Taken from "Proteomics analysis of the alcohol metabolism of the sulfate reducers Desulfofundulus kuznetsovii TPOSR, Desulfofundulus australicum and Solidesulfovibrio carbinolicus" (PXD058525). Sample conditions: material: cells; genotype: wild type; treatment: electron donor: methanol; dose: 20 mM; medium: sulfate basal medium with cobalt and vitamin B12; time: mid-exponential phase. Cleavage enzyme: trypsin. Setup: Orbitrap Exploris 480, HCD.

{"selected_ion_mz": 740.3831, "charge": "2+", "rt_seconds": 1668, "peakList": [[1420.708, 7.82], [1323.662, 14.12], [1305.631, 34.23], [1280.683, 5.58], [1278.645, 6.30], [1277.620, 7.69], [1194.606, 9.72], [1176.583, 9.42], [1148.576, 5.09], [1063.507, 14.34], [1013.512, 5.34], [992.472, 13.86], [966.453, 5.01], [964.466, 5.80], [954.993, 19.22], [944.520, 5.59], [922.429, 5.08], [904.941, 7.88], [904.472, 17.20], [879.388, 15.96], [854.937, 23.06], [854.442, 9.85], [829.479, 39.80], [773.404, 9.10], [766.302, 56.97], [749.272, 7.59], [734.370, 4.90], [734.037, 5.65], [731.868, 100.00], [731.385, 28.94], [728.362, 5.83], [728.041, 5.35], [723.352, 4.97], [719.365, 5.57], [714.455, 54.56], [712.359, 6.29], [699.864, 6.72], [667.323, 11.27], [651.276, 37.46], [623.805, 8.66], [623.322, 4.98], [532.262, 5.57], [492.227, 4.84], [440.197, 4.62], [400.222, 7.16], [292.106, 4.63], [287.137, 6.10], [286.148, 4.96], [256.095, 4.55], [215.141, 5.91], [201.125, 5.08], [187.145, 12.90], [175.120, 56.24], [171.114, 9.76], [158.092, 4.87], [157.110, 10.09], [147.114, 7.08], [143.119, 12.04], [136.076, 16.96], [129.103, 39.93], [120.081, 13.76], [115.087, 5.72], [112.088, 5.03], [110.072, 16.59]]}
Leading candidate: RESYDDLIALER
Conf.: 0.99
Also possible: none found
Molecular formula: C63H102N18O23; Error: +10.2 ppm; Bond coverage: 10 of 11
Annotation: 731.868: prec-NH3²⁺, 766.302: b6, 175.120: y1, 714.455: y6, 829.479: y7, 651.276: b5, 1305.631: b11, 136.076: immonium Y, 879.388: b7, 1063.507: b9, 1323.662: y11, 992.472: b8, 157.110: y1-H2O, 1194.606: y10, 1176.583: b10, 749.272: b6-NH3, 400.222: y3-NH3, 287.137: y2-NH3, 944.520: y8, 532.262: b9²⁺, 112.088: immonium R-NH3, 286.148: b2, 158.092: y1-NH3, 440.197: b7²⁺